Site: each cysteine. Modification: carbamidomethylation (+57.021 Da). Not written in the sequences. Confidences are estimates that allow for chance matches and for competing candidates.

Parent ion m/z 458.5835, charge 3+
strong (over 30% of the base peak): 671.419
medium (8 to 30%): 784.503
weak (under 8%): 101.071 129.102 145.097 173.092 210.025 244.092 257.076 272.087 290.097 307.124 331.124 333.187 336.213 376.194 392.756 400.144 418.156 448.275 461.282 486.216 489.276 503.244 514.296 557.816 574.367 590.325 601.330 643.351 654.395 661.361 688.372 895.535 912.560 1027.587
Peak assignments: y3 333.187, y4 461.282, y5 574.367, y6 671.419, y6(2+) 336.213, y7 784.503, y7(2+) 392.756, y8 912.560, y9 1027.587, y9(2+) 514.296, y10(2+) 557.816, y11(2+) 601.330, b2 173.092, y6-17 654.395, y8-17 895.535, y8-17(2+) 448.275, a2 145.097, int(DQ) 244.092, int(SSD-18) 272.087, int(SSD) 290.097, int(SDQ) 331.124, int(SSDQ) 418.156, immonium Q 101.071
Ranked matches:
1) TASSDQLPLKTGR | firm
Mods: none; Elemental formula: C57H100N18O21; Theoretical neutral mass: 1372.7310 Da; Error: -1.7 ppm; Explained intensity: 85%; Backbone bonds with an ion: 9 of 12; Observed mass: 1372.729 Da

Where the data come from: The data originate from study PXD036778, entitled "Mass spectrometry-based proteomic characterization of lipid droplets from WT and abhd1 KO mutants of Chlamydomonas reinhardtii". This sample is of Chlamydomonas reinhardtii origin. Peptides were generated by digestion with trypsin. Instrument: Q Exactive HF.